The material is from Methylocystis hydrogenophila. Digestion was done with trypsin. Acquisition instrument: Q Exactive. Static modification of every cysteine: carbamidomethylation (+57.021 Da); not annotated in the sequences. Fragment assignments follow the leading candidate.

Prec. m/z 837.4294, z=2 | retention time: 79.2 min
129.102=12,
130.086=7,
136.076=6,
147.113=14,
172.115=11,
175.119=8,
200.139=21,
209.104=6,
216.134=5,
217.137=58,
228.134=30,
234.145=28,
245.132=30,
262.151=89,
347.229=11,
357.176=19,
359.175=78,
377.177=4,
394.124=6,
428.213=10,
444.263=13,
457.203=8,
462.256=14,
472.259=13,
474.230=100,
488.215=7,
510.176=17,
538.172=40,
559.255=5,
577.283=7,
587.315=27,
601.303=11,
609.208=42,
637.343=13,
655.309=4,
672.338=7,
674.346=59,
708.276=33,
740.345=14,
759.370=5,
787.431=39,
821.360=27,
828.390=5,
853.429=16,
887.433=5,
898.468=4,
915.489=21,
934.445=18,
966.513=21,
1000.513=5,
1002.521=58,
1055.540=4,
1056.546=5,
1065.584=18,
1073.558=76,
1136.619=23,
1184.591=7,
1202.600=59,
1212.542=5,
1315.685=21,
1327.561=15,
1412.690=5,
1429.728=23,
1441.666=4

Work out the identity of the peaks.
{"y1": 175.12, "int IN-CO": 200.14, "a2": 217.14, "int IN": 228.13, "b2": 245.13, "y2": 262.15, "int NLE": 357.18, "b3": 359.18, "y3": 377.18, "int NLEA": 428.21, "a4": 444.26, "y4-NH3": 457.20, "b4": 472.26, "y4": 474.23, "y5": 587.32, "b5": 601.30, "b6-NH3": 655.31, "b6": 672.34, "y6": 674.35, "b7": 759.37, "y7": 787.43, "b8": 887.43, "y8-NH3": 898.47, "y8": 915.49, "b9": 1000.51, "y9": 1002.52, "y10-H2O": 1055.54, "y10-H2O M+1": 1056.55, "y10": 1073.56, "y11-H2O": 1184.59, "y11": 1202.60, "y12": 1315.69, "y13": 1429.73}

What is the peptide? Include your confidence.
MINLEASQLSLPDSR (prob. 99%)

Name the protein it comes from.
Yip1 domain-containing protein (EHO51_15175, A0A3G8MAV3, Methylocystis rosea), residues 19 to 33.

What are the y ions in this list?
y1, y2, y3, y4, y5, y6, y7, y8, y9, y10, y11, y12 and y13.

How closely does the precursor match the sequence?
A theoretical m/z of 837.4300 puts the error at -0.7 ppm.

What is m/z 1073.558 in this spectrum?
What appears at m/z 1073.558 is y10, namely the last 10 residues (ASQLSLPDSR), charge 1+.